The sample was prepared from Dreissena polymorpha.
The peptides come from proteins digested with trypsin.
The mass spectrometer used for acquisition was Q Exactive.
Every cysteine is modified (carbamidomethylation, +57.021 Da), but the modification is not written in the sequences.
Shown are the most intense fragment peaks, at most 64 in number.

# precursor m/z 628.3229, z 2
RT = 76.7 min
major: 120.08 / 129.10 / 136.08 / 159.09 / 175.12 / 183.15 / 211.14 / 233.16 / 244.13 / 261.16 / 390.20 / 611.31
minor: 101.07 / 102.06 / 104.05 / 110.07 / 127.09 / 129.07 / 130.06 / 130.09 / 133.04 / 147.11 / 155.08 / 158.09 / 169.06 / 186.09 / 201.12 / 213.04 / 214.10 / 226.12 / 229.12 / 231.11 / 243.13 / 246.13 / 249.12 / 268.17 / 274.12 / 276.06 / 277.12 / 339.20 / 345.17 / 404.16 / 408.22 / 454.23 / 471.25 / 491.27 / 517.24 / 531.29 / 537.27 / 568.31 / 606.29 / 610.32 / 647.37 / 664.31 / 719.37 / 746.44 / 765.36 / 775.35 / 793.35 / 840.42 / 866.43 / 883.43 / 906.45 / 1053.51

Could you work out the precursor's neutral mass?
Multiplying (m/z − 1.00728) by 2 gives a neutral mass of 1254.631 Da.

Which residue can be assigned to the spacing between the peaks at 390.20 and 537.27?
Gap: 147.07 | Match: phenylalanine (F) | Residue mass: 147.07

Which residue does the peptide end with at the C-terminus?
It is alanine (A).

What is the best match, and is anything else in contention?
FLEFIDKCIA
Certainty: 0.99

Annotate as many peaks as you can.
* 491.27 = y4
* 606.29 = y5 +D
* 719.37 = y6 +I
* 261.16 = b2 +FL
* 390.20 = b3 +E
* 537.27 = b4 +F
* 1053.51 = b8
* 233.16 = a2
* 404.16 = int(DKC)
* 517.24 = int(IDKC)
* 102.06 = E immonium
* 120.08 = F immonium
* 133.04 = C(cam) immonium

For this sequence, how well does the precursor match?
theoretical_mz=628.3232; error=-0.5 ppm.

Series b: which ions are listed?
b2, b3, b4 and b8.